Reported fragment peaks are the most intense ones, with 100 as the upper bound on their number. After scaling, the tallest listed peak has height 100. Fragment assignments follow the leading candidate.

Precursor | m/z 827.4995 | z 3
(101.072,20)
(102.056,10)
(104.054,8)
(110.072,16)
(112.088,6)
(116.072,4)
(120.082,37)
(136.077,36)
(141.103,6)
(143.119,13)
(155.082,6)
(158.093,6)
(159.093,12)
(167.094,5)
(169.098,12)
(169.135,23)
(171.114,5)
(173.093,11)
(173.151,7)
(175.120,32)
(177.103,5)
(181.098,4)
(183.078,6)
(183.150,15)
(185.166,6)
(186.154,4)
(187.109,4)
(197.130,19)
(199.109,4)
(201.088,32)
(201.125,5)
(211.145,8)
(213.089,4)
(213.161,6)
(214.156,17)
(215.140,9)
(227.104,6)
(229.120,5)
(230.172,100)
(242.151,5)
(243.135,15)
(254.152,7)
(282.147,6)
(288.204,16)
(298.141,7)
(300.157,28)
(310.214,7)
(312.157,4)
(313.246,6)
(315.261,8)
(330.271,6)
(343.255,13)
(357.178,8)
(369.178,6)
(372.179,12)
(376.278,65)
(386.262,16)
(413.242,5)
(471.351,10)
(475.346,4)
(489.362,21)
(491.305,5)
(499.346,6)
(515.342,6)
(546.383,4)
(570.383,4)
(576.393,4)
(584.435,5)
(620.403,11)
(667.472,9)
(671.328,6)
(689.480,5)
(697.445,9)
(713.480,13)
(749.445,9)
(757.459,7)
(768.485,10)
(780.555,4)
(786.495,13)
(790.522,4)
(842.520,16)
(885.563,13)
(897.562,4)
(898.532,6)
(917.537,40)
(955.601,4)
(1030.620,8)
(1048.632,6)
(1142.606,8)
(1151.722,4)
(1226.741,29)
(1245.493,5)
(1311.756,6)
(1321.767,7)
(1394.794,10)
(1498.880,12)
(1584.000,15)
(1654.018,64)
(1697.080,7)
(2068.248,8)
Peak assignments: {"y1": 376.278, "y2": 489.362, "y3": 620.403, "y4": 749.445, "y6": 917.537, "y7": 1030.620, "y9": 1226.741, "y10": 1584.000, "y11": 1697.080, "y14": 2068.248, "b2": 201.088, "b3": 300.157, "b4": 413.242, "b6": 671.328, "y2-H2O": 471.351, "b2-H2O": 183.078, "b3-H2O": 282.147, "a1": 102.056, "a2": 173.093, "internal-PAE": 298.141, "internal-PVL": 310.214, "internal-IEE": 372.179, "internal-IIK[TMT6plex]": 584.435, "internal-IK[TMT6plex]PV": 667.472, "internal-EIIK[TMT6plex]": 713.480, "imm M": 104.054, "tag ion": 230.172}
Proposed sequence: EAVIEEIIK[TMT6plex]PVLPAEMLK[TMT6plex]
How sure: 0.99
Elemental formula: C109[13C]8H200N22[15N]2O31S | Calculated mass: 2479.4741 Da | Order not fixed by the main ion series: E1-A2, P10-V11, P13-A14

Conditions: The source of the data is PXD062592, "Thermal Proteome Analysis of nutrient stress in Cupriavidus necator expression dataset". The sample is from Cupriavidus necator H16. Sample details: strain: H16; material: cells. The digest was prepared with trypsin. Measurements were performed with Q Exactive as the instrument. The software merged each recognised isotope cluster into one peak at charge 1.